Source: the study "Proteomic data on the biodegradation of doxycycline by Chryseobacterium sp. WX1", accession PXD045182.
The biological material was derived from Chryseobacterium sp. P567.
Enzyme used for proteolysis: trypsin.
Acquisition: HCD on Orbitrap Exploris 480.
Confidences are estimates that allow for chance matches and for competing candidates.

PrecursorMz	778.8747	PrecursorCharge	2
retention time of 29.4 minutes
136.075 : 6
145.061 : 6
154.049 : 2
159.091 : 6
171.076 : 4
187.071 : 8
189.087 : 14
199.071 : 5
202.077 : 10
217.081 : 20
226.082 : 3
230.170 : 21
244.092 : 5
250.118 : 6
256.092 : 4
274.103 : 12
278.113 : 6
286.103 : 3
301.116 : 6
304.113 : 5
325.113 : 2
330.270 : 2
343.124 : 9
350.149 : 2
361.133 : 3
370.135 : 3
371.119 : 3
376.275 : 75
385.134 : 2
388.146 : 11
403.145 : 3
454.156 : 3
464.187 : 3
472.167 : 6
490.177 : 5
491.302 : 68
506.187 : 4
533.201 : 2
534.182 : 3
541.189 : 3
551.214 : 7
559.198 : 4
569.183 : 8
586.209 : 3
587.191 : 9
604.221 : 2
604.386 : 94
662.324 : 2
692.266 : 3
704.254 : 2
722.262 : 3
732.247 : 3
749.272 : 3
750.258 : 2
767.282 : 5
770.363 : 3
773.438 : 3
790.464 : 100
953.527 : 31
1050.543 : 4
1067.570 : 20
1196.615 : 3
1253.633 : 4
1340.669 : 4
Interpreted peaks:
376.275,y1 +K(+229.16)
491.302,y2 +D
604.386,y3 +L
790.464,y4 +W
953.527,y5 +Y
1067.570,y6 +N
1196.615,y7 +E
1253.633,y8 +G
1340.669,y9 +S
217.081,b2 +SE
304.113,b3 +S
361.133,b4 +G
490.177,b5 +E
604.221,b6 +N
767.282,b7 +Y
773.438,y4-NH3
1050.543,y6-NH3
662.324,y9-NH3(2+)
199.071,b2-H2O
286.103,b3-H2O
343.124,b4-H2O
472.167,b5-H2O
586.209,b6-H2O
587.191,b6-NH3
749.272,b7-H2O
750.258,b7-NH3
189.087,a2
770.363,precursor-NH3(2+)
145.061,int(SG)
187.071,int(GE)
226.082,int(EN-H2O)
244.092,int(EN)
250.118,int(NY-CO)
256.092,int(ESG-H2O)
274.103,int(ESG)
278.113,int(NY)
301.116,int(GEN)
350.149,int(YW)
388.146,int(SGEN)
403.145,int(ESGE)
136.075,immonium Y
159.091,immonium W
230.170,intact tag
Leading candidate: SESGENYWLDK(+229.16)
Confidence in the match: 0.99
Lower-ranked matches: -
Modifications: a TMT 6/10/11-plex tag on K11
Chemical formula: C66[13C]4H102N15[15N]O24
Calculated mass: 1555.7357 Da
Precursor mass error: -0.6 ppm
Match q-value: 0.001
Measured neutral mass: 1555.735 Da
Order not shown by the fragments: S1-E2